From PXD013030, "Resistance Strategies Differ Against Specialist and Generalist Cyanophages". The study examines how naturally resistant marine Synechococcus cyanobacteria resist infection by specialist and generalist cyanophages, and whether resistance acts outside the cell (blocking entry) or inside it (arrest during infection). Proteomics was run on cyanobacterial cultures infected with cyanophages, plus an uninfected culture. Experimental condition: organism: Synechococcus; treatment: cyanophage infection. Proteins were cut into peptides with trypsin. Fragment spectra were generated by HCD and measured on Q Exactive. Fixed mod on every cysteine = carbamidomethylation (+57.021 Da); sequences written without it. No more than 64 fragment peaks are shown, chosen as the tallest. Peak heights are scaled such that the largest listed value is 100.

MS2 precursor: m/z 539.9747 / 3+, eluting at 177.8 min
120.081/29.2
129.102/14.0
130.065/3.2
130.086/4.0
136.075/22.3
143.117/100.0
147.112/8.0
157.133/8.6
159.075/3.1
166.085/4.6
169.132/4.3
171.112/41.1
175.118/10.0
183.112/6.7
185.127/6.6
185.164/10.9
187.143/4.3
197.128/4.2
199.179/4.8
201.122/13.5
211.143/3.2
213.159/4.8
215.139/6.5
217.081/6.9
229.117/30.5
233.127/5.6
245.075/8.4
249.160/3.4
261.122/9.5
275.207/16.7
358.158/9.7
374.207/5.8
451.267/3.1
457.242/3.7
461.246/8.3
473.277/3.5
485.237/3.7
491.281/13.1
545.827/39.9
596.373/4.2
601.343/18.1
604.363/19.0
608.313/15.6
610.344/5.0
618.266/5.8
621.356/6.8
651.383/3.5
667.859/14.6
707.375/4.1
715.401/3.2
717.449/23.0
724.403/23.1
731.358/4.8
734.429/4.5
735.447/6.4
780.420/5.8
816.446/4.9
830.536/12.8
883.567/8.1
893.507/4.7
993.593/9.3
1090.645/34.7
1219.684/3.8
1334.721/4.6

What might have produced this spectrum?
AVLDEPYILLTDKK, 99%

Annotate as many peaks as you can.
143.117 (a2); 171.112 (b2); 545.827 (y9(2+)); 1090.645 (y9); 229.117 (internal LD); 724.403 (y12(2+)); 717.449 (y6); 136.075 (imm(Y)); 604.363 (y5); 601.343 (y10-H2O(2+)); 275.207 (y2); 667.859 (y11(2+)); 129.102 (y1-H2O); 201.122 (internal LD-CO); 491.281 (y4); 830.536 (y7); 185.164 (internal VL-CO); 358.158 (internal LDE); 261.122 (internal PY); 993.593 (y8); 245.075 (internal DE); 147.112 (y1); 217.081 (internal TD); 215.139 (internal LT); 374.207 (internal PYI); 233.127 (internal PY-CO); 610.344 (y10(2+)); 213.159 (internal VL); 1334.721 (y11); 187.143 (internal LT-CO); 197.128 (internal LT-H2O); 130.086 (y1-NH3); 1219.684 (y10); 715.401 (y12-H2O(2+))